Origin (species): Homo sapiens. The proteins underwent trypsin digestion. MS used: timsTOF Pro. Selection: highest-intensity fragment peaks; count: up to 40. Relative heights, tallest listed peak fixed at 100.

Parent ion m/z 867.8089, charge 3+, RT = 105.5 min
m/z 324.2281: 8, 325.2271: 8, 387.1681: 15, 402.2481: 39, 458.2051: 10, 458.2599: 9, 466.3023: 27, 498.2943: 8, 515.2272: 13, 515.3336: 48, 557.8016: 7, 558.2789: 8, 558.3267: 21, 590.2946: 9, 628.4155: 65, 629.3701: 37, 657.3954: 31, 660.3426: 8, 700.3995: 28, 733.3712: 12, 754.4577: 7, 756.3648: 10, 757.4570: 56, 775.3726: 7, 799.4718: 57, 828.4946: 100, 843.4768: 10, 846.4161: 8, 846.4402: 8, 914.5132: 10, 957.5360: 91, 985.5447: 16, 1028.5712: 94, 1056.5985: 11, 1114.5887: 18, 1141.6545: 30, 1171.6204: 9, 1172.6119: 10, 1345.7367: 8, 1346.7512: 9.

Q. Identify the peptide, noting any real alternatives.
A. AAPILYAVWAEAGFLAEAELLNLR
Match probability: 99%

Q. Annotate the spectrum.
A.
  402.2481 y3
  515.3336 y4
  628.4155 y5
  757.4570 y6
  828.4946 y7
  957.5360 y8
  1028.5712 y9
  1141.6545 y10
  1345.7367 y12
  466.3023 b5
  629.3701 b6
  700.3995 b7
  799.4718 b8
  985.5447 b9
  1056.5985 b10
  498.2943 y4-17
  324.2281 internal-PIL
  387.1681 internal-WAE
  458.2051 internal-WAEA
  558.3267 internal-PILYA
  657.3954 internal-PILYAV
  1346.7512 y12 iso1